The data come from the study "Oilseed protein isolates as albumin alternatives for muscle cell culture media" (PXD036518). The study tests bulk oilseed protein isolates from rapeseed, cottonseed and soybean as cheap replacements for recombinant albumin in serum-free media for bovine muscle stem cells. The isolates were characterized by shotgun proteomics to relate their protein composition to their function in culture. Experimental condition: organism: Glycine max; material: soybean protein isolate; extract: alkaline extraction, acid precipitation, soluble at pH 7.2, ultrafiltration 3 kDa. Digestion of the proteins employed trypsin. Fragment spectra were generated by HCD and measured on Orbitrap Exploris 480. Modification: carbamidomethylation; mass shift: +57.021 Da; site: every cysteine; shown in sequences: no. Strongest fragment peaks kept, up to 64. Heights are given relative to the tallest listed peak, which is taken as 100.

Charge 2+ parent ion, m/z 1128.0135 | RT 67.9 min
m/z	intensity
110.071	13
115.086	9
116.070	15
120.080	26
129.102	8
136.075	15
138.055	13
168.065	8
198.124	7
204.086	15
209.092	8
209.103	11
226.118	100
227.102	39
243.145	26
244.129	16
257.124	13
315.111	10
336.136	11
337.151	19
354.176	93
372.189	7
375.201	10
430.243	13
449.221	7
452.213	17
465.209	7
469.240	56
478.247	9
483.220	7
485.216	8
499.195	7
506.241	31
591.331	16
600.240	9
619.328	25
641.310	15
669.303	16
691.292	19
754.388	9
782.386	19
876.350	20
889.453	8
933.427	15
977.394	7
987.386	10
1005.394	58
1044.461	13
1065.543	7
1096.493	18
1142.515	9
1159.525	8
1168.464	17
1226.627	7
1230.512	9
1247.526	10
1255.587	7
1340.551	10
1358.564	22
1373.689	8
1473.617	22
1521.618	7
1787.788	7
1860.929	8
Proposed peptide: GIFGMIYPGCPSTFEEPQQP
Estimated probability: 90%
Formula: C102H147N23O31S2
Calculated monoisotopic mass: 2254.0075 Da
Mass error: +2.2 ppm
Bonds covered: 9 of 19
Source protein: Glycinin G1 (GY1, P04776)
Protein's organism: Glycine max
Residues the ladder does not order: G1-G4, P8-C10, P11-E16
Annotation: 116.070 (y1) | 120.080 (Imm-F) | 136.075 (Imm-Y) | 226.118 (y2-H2O) | 227.102 (y2-NH3) | 244.129 (y2) | 315.111 (int(PGC)) | 336.136 (int(FGM)) | 354.176 (y3-H2O) | 372.189 (y3) | 375.201 (b4) | 449.221 (int(IFGM)) | 452.213 (y4-NH3) | 469.240 (y4) | 478.247 (a5) | 483.220 (int(EPQQ)) | 499.195 (int(PGCPS)) | 506.241 (b5) | 591.331 (a6) | 600.240 (int(PGCPST)) | 619.328 (b6) | 691.292 (int(PSTFEE)) | 754.388 (a7) | 782.386 (b7) | 1044.461 (y9-H2O) | 1096.493 (b10) | 1159.525 (y10) | 1358.564 (y12-H2O) | 1473.617 (y13)